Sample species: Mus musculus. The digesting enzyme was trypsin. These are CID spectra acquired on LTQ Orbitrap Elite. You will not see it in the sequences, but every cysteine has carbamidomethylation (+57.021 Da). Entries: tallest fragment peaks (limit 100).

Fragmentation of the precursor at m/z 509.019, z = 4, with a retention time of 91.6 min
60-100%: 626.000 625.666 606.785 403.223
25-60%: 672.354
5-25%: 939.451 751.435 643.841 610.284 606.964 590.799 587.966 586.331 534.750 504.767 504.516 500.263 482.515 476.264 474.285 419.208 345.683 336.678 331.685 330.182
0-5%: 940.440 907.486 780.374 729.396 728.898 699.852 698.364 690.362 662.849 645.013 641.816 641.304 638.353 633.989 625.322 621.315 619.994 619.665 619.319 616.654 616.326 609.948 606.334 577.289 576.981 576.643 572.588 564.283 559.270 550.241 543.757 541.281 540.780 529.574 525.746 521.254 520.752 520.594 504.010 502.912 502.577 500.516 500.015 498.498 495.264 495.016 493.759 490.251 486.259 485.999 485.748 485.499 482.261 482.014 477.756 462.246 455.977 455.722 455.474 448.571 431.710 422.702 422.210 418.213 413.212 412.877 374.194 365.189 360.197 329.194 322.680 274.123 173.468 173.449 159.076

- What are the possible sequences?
  #1 GTFRDLGDSHPVLYQSLK (confidence 0.99)

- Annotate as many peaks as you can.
  159.08 b2 | 336.68 b6-H2O^2+ | 345.68 b6^2+ | 365.19 b7-H2O^2+ | 374.19 b7^2+ | 419.21 internal-FRD | 422.70 b8-H2O^2+ | 431.71 b8^2+ | 448.57 y12^3+ | 462.25 b4 | 474.29 y8^2+ | 486.26 y13^3+ | 504.52 precursor-H2O^4+ | 504.77 precursor-NH3^4+ | 534.75 b10-H2O^2+ | 543.76 b10^2+ | 559.27 b5-H2O | 576.64 y15^3+ | 576.98 y15^3+ isotope | 586.33 y10^2+ | 621.32 y5-NH3 | 625.67 y16^3+ | 626.00 y16^3+ isotope | 638.35 y5 | 641.82 b12^2+ | 643.84 y11^2+ | 672.35 y12^2+ | 690.36 b6 | 698.36 b13^2+ | 728.90 y13^2+ | 729.40 y13^2+ isotope | 751.44 y6

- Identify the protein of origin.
  Ubiquitin-protein ligase E3A (Ube3a, O08759), residues 641 to 658.